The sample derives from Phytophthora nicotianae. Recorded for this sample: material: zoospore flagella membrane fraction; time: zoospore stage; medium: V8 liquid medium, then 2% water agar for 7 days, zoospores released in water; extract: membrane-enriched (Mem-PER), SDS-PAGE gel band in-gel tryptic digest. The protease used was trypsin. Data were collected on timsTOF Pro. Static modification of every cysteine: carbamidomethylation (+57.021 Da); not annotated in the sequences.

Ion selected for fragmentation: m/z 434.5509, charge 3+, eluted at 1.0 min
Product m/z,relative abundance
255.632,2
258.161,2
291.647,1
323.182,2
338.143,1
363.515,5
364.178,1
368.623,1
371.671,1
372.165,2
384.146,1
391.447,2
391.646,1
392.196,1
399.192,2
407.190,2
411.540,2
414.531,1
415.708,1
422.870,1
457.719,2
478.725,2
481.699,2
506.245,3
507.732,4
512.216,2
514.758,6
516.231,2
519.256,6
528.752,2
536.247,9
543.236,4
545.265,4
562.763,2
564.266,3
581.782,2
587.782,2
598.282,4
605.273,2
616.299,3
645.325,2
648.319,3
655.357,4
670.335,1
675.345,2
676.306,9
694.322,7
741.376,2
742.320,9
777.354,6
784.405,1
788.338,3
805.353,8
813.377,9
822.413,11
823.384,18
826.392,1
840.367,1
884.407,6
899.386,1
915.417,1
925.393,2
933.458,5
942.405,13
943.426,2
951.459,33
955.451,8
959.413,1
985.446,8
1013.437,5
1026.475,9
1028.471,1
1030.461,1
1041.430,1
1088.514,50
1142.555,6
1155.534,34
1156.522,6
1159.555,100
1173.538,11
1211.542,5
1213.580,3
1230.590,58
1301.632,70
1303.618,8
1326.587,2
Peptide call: AAAHEFRGDAEK (prob. 0.99)
PTMs: none; Molecular formula: C55H84N18O19; Calculated monoisotopic mass: 1300.6160 Da; Precursor error: +11.4 ppm; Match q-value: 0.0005; Neutral mass: 1300.631 Da
Annotated peaks:
mz,ion
392.196,b7^2
536.247,y9-NH3^2
675.345,y6
822.413,y7
823.384,b8-NH3
933.458,y8-H2O
951.459,y8
955.451,b9
1026.475,b10
1088.514,y9
1155.534,b11
1159.555,y10
1213.580,y11-NH3
1230.590,y11
1301.632,p